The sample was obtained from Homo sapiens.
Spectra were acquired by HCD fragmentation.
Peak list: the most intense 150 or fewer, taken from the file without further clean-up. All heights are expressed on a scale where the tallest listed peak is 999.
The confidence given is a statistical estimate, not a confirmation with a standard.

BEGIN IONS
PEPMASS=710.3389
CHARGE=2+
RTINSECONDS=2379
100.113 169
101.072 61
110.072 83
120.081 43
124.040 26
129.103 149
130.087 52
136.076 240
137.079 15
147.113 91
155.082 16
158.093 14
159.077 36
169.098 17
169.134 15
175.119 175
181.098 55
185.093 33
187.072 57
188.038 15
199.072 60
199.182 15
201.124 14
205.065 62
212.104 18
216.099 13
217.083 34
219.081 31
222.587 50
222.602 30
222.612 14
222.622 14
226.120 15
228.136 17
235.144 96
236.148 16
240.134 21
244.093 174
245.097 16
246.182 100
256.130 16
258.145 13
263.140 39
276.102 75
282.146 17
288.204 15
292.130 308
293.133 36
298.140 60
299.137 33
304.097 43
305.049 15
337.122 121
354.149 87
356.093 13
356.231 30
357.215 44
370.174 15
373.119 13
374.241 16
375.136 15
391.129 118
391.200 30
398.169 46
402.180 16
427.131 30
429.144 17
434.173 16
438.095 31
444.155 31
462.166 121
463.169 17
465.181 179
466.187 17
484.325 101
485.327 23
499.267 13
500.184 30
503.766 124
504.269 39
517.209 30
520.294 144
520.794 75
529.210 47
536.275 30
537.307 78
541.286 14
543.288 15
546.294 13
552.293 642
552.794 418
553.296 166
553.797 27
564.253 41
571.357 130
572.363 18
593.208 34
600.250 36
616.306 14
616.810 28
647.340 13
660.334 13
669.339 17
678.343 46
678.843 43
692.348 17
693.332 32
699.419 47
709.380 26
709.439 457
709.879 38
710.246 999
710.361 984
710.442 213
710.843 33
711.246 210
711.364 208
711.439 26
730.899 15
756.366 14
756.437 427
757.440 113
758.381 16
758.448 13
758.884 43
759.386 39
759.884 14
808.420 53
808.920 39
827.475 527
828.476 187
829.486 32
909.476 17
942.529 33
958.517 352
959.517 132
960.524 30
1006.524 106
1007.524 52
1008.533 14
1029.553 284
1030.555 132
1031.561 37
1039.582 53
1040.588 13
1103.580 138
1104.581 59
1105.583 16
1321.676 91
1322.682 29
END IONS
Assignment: DAGM(+15.99)AMAGQSPVLR
Probability correct: 99%
Molecular formula: C57H98N18O20S2
Calculated monoisotopic mass: 1418.6646 Da
Explained intensity: 30%
Source protein: Polypyrimidine tract-binding protein 1 (PTBP1, P26599)
Position in protein: 172-185
Species: Homo sapiens
Assigned peaks: 827.475 (y8) | 756.437 (y7) | 958.517 (y9) | 1029.553 (y10) | 828.476 (y8 iso1) | 175.119 (y1) | 244.093 (b3) | 959.517 (y9 iso1) | 1030.555 (y10 iso1) | 571.357 (y5) | 462.166 (b5) | 391.129 (b4) | 757.440 (y7 iso1) | 484.325 (y4) | 276.102 (int(AGM(+15.99))) | 101.072 (Imm-Q) | 187.072 (b2) | 699.419 (y6) | 529.210 (b6-CH4SO) | 398.169 (b5-CH4SO) | 678.343 (prec-CH4SO++) | 678.843 (prec-CH4SO++ iso1) | 1031.561 (y10 iso2) | 600.250 (b7-CH4SO) | 159.077 (a2) | 593.208 (b6) | 829.486 (y8 iso2) | 444.155 (b5-H2O) | 960.524 (y9 iso2) | 485.327 (y4 iso1) | 572.363 (y5 iso1) | 463.169 (b5 iso1) | 434.173 (a5) | 245.097 (b3 iso1) | 370.174 (int(GQSP)) | 288.204 (y2) | 158.093 (y1-NH3) | 758.448 (y7 iso2) | 373.119 (b4-H2O) | 216.099 (a3)